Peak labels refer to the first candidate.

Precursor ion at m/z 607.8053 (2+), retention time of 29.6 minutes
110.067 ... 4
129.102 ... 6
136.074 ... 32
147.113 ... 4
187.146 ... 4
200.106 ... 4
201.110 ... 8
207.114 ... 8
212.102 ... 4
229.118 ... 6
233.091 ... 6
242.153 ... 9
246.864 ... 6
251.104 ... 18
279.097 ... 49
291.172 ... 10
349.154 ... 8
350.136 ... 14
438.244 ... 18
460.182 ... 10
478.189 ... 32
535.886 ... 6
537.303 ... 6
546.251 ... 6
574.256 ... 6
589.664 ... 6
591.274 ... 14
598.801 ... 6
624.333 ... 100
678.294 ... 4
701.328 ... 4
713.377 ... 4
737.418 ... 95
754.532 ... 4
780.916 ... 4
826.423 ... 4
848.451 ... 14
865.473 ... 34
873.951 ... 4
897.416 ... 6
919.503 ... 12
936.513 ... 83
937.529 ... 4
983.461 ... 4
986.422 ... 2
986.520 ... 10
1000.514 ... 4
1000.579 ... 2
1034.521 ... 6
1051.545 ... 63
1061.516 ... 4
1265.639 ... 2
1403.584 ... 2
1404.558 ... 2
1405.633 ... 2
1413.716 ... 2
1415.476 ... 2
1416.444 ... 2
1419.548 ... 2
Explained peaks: 147.113 [y1], 291.172 [y3], 537.303 [y5], 624.333 [y6], 737.418 [y7], 865.473 [y8], 936.513 [y9], 1051.545 [y10], 279.097 [b2], 350.136 [b3], 478.189 [b4], 591.274 [b5], 129.102 [y1-18], 848.451 [y8-17], 919.503 [y9-17], 1034.521 [y10-17], 460.182 [b4-18], 574.256 [b5-17], 251.104 [a2], 598.801 [precursor-18^2], 136.074 [immonium Y]
Top candidate: YDAQISVFGSK (high, 99%)
Mods: none | Calculated monoisotopic mass: 1213.5979 Da | Mass error: -1.5 ppm | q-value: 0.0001 | Measured neutral mass: 1213.596 Da | Stretches of unproven order: V7-F8, G9-S10

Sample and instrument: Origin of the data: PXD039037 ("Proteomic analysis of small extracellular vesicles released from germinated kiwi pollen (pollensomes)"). The sample was taken from Actinidia chinensis. Sample details: material: extracellular vesicles from pollen; treatment: germinated pollen; medium: germination medium (10% sucrose, boric acid, calcium nitrate). Digestion protease: trypsin. The mass spectrometer was TripleTOF 6600.